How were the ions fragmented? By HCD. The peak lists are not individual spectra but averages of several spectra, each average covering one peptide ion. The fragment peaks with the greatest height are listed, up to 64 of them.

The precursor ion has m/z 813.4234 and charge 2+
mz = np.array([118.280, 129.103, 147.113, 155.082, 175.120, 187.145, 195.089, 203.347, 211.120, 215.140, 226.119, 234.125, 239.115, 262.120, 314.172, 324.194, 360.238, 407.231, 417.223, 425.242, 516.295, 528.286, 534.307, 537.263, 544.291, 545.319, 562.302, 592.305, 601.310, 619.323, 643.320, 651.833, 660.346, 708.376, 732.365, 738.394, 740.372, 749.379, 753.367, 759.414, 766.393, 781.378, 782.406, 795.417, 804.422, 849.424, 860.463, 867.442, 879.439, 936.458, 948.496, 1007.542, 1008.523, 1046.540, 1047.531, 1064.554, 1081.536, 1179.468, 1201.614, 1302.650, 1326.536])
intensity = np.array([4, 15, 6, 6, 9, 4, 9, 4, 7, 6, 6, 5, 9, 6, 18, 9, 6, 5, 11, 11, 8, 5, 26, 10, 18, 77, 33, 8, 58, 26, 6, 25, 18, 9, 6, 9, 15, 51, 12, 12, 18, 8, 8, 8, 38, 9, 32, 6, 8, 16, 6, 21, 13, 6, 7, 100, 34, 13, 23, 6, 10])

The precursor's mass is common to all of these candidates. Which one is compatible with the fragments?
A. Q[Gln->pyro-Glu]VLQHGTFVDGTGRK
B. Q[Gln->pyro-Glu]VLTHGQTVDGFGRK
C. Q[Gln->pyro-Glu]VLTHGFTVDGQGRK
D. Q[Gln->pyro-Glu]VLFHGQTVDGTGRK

Result: C, Q[Gln->pyro-Glu]VLTHGFTVDGQGRK.

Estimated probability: 0.99
Fragment annotation: {"y1": 147.113, "y3": 360.238, "y5": 545.319, "y6": 660.346, "y7": 759.414, "y8": 860.463, "y9": 1007.542, "y10": 1064.554, "y11": 1201.614, "y11++": 601.310, "y12++": 651.833, "y13++": 708.376, "b3": 324.194, "b4": 425.242, "b5": 562.302, "b6": 619.323, "b7": 766.393, "b8": 867.442, "b10": 1081.536, "b14++": 740.372, "y1-H2O": 129.103, "y5-NH3": 528.286, "y6-NH3": 643.320, "y10-H2O": 1046.540, "y10-NH3": 1047.531, "y11-H2O++": 592.305, "b4-H2O": 407.231, "b5-H2O": 544.291, "b8-H2O": 849.424, "b9-H2O": 948.496, "a5": 534.307, "a7": 738.394, "precursor-H2O++": 804.422, "internal LT-CO": 187.145, "internal HG": 195.089, "internal TH-CO": 211.120, "internal LT": 215.140, "internal TH": 239.115}